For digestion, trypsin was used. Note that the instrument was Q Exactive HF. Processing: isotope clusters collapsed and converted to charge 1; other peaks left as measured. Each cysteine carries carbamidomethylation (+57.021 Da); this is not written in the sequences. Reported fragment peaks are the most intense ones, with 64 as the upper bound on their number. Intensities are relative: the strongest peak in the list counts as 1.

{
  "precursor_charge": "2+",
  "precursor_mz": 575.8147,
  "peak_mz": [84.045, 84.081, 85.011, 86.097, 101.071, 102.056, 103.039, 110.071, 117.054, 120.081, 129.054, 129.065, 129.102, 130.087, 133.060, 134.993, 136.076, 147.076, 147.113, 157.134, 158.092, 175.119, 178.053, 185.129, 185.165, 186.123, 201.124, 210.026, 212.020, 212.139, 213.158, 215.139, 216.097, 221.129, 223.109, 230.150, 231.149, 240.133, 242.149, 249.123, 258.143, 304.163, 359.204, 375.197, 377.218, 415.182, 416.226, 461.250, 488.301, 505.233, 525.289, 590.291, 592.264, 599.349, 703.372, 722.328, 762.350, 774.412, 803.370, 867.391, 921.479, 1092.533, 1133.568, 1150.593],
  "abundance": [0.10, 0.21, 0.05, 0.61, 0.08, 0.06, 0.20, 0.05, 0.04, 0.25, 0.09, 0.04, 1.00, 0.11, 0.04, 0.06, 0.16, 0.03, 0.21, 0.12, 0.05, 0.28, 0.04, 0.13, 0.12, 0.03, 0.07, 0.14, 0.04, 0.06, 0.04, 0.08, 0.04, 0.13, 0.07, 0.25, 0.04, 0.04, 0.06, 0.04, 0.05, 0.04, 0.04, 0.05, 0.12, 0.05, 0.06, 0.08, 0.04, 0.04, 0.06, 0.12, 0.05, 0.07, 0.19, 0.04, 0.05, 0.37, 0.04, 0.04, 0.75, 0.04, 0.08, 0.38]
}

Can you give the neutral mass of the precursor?
That works out to 1149.615 Da: (m/z − 1.00728) × 2.

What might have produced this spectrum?
TKFAIENATR
Est. probability: 0.99
Other possibilities: none in contention

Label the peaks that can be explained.
y1 at 175.119, y4 at 461.250, y5 at 590.291, y6 at 703.372, y7 at 774.412, y8 at 921.479, y9(2+) at 525.289, b2 at 230.150, b3 at 377.218, y1-NH3 at 158.092, b2-H2O at 212.139, b3-H2O at 359.204, imm E-H2O at 84.045, imm K-NH3 at 84.081, imm L/I at 86.097, imm E at 102.056, imm F at 120.081